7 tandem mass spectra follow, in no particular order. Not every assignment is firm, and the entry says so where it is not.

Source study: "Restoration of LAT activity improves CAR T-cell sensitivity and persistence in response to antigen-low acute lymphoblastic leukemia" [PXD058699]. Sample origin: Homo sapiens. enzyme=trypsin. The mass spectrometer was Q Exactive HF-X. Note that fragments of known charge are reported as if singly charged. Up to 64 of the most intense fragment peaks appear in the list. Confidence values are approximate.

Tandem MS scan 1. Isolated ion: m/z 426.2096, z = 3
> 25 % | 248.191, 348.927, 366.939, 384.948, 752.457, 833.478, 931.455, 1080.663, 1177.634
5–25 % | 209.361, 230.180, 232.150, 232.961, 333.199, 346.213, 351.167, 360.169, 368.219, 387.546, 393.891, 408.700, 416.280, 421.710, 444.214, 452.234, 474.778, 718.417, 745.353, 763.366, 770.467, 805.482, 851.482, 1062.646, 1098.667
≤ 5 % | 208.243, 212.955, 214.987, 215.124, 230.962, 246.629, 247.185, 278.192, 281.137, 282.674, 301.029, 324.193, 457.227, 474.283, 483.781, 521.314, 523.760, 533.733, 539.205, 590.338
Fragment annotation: 248.191 y(2); 416.280 y(4); 246.629 b(3) 2+; 230.180 y(2)-H2O; 232.150 b(2)-H3PO4; 281.137 b(4)-H2O 2+; 763.366 b(6)-H3PO4; 931.455 b(8)-H3PO4
Ranked matches: {"R[+6.0201]S[+79.9663]R[+6.0201]STT[+79.9663]PAPK[+4.0251]": "35%", "R[+6.0201]S[+79.9663]R[+6.0201]S[+79.9663]TTPAPK[+4.0251]": "35%", "R[+6.0201]S[+79.9663]R[+6.0201]ST[+79.9663]TPAPK[+4.0251]": "10%"}

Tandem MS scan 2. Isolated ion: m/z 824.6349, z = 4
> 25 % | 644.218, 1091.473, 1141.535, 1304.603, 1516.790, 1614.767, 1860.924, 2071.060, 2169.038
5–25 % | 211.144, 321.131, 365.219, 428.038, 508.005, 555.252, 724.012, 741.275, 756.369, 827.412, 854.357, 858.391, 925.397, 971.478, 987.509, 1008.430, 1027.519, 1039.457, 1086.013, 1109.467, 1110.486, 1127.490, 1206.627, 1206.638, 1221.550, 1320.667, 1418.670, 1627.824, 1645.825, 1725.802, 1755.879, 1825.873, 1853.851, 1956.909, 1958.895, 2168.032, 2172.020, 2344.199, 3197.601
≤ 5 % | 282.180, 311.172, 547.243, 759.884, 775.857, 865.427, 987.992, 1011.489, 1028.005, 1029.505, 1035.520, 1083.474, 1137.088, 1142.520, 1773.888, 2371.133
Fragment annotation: 1304.603 y(10); 1614.767 y(13); 1958.895 y(16); 2169.038 y(18); 2371.133 y(20); 644.218 b(6); 741.275 b(7); 854.357 b(8); 925.397 b(9); 1127.490 b(11); 1206.627 y(10)-H3PO4; 1320.667 y(11)-H3PO4; 1516.790 y(13)-H3PO4; 1645.825 y(14)-H3PO4; 1725.802 y(14)-H2O; 1773.888 y(15)-H3PO4; 1853.851 y(15)-H2O; 1860.924 y(16)-H3PO4; 987.509 y(17)-H3PO4 2+; 2071.060 y(18)-H3PO4; 1137.088 y(20)-H3PO4 2+; 2344.199 y(21)-H3PO4; 321.131 b(4)-H3PO4; 827.412 b(9)-H3PO4; 1008.430 b(10)-H2O; 1029.505 b(11)-H3PO4; 211.144 internal PL; 282.180 internal PLA; 311.172 internal PVN
Ranked matches: {"HGGS[+79.9663]PQPLATTPLSQEPVNPS[+79.9663]PQ[+0.9840]LFM[+15.9949]FLK": "90%"}
Intensity explained: 63%
Bonds covered: 8 of 28

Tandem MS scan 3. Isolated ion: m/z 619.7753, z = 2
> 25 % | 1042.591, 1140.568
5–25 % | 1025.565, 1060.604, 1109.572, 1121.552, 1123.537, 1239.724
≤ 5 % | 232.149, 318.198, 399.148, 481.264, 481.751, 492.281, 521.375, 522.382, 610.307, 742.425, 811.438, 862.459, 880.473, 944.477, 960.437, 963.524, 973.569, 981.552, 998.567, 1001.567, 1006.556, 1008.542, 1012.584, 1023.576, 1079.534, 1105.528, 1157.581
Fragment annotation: 318.198 y(2); 481.264 y(3); 610.307 y(4); 742.425 y(5); 811.438 y(6)-H3PO4; 973.569 y(7)-H3PO4; 232.149 b(2)-H3PO4; 399.148 b(3)-H3PO4; 960.437 b(7)-H3PO4
Ranked matches: {"S[+79.9663]R[+6.0201]S[+79.9663]K[+4.0251]EYHR[+6.0201]": "90%"}
Intensity explained: 6%
Bonds covered: 4 of 7

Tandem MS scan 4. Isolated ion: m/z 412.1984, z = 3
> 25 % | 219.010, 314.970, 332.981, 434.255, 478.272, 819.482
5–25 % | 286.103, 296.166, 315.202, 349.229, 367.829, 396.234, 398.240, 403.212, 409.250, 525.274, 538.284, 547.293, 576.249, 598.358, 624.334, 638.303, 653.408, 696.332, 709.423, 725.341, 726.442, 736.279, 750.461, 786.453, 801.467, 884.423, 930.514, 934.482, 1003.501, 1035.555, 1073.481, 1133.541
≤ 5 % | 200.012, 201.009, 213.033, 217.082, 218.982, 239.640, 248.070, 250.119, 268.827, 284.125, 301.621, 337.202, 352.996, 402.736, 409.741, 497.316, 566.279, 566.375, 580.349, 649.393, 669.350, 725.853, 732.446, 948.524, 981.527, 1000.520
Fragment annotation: 337.202 y(3); 434.255 y(4); 566.375 y(5); 653.408 y(6); 750.461 y(7); 1133.541 y(10); 732.446 y(7)-H2O; 819.482 y(8)-H3PO4; 948.524 y(9)-H3PO4; 1035.555 y(10)-H3PO4
Ranked matches: {"TSES[+79.9663]PSK[+4.0251]PGEK[+4.0251]": "90%", "TS[+79.9663]ESPSK[+4.0251]PGEK[+4.0251]": "10%"}
Intensity explained: 19%
Bonds covered: 6 of 10

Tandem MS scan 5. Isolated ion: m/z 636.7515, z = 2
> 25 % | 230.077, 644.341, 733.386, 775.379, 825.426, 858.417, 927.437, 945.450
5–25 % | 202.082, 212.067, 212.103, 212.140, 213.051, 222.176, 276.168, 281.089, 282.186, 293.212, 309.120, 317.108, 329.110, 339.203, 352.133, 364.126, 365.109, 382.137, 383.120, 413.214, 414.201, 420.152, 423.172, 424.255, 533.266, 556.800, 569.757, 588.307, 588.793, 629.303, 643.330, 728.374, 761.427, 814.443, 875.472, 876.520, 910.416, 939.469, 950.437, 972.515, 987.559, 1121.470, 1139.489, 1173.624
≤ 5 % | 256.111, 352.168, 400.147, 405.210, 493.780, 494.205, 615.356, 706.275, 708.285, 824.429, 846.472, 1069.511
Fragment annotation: 222.176 y(2); 293.212 y(3); 424.255 y(4); 644.341 y(6); 775.379 y(7); 230.077 b(2); 317.108 b(3); 858.417 y(8)-H3PO4; 945.450 y(9)-H3PO4; 212.067 b(2)-H2O; 213.051 b(2)-NH3; 400.147 b(4)-H3PO4; 202.082 a(2); 352.133 internal MGY; 423.172 internal GYMA
Ranked matches: {"DNST[+79.9663]MGYMAAK[+4.0251]": "85%", "DNS[+79.9663]TMGYMAAK[+4.0251]": "15%"}
Intensity explained: 40%
Bonds covered: 7 of 10

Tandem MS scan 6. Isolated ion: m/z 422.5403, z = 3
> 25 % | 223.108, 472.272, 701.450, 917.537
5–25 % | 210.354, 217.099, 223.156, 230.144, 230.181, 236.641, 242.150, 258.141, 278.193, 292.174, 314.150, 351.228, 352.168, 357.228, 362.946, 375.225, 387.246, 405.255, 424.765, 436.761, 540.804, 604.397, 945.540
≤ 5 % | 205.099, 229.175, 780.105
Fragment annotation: 375.225 y(3); 472.272 y(4); 236.641 y(4) 2+; 604.397 y(5); 701.450 y(6); 351.228 y(6) 2+; 424.765 y(7) 2+; 917.537 y(8)-H3PO4; 540.804 y(9)-H3PO4 2+; 223.108 a(2); 230.181 internal PK[+4.0251]
Ranked matches: {"SYS[+79.9663]FPK[+4.0251]PGHR[+6.0201]": "90%", "S[+79.9663]YSFPK[+4.0251]PGHR[+6.0201]": "5%"}
Intensity explained: 66%
Bonds covered: 5 of 9

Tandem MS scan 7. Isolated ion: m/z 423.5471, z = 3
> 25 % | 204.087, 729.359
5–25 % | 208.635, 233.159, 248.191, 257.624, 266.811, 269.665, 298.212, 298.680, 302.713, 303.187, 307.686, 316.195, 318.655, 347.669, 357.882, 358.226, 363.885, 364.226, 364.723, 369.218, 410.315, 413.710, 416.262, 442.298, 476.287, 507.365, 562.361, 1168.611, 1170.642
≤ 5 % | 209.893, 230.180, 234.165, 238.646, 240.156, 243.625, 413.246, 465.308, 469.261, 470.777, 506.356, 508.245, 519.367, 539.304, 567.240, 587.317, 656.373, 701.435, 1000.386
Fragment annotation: 410.315 y(3); 507.365 y(4); 302.713 y(5) 2+; 234.165 b(2); 303.187 b(3)-H3PO4; 567.240 b(5)-H3PO4
Ranked matches: {"R[+6.0201]AS[+79.9663]PS[+79.9663]PPPK[+4.0251]R[+6.0201]": "85%"}
Intensity explained: 8%
Bonds covered: 4 of 9